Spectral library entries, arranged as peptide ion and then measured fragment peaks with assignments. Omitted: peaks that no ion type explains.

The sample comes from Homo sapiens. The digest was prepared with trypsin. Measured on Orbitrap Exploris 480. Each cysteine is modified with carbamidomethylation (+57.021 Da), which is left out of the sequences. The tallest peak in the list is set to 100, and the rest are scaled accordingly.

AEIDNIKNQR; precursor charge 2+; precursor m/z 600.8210
1000.558 | 48.7% y8
887.473 | 79.4% y7
870.448 | 27.6% y7-17
772.447 | 41.3% y6
658.399 | 32.0% y5
545.315 | 100.0% y4
500.778 | 64.8% y8^2
444.238 | 43.9% y7^2
417.220 | 45.4% y3
386.730 | 33.6% y6^2
230.077 | 18.0% int. DN
201.087 | 93.9% b2
175.119 | 26.1% y1
173.092 | 64.9% a2
Confidence in the match: very strong